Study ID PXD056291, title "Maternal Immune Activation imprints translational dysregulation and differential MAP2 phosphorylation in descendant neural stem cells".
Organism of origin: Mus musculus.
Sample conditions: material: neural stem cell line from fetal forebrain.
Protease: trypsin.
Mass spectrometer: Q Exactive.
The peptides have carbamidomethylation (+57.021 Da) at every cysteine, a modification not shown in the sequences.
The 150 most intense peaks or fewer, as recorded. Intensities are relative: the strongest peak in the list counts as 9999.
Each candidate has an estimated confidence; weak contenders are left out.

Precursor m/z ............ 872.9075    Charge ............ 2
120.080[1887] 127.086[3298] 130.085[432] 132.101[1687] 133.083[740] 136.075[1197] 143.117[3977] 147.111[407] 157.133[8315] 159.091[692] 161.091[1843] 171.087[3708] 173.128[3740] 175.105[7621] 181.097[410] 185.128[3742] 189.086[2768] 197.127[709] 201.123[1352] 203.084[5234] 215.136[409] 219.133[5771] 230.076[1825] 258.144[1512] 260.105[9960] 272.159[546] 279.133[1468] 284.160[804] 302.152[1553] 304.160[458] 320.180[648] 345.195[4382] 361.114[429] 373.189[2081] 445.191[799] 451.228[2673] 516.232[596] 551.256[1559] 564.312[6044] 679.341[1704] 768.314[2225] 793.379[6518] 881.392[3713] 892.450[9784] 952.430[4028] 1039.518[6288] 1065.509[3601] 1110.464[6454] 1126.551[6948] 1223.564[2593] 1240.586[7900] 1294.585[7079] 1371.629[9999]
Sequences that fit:
1. AISDELDHALNDMTSI 99%
Elemental formula: C72H117N19O29S
Monoisotopic mass: 1743.7985 Da
Matched intensity: 29%
Cleavages seen: 10 of 15
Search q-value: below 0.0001
Protein's organism: Mus musculus
Precursor neutral mass: 1743.800 Da
Residues the ladder does not order: A1-I2, D4-E5, L6-H8, N11-D12
Assigned peaks: 132.101 -> y1 | 157.133 -> a2 | 185.128 -> b2 | 201.123 -> y2-H2O | 219.133 -> y2 | 272.159 -> b3 | 320.180 -> y3 | 361.114 -> NDM internal | 445.191 -> ISDE internal | 451.228 -> y4 | 516.232 -> b5 | 793.379 -> y7 | 881.392 -> b8 | 952.430 -> b9 | 1065.509 -> b10 | 1294.585 -> b12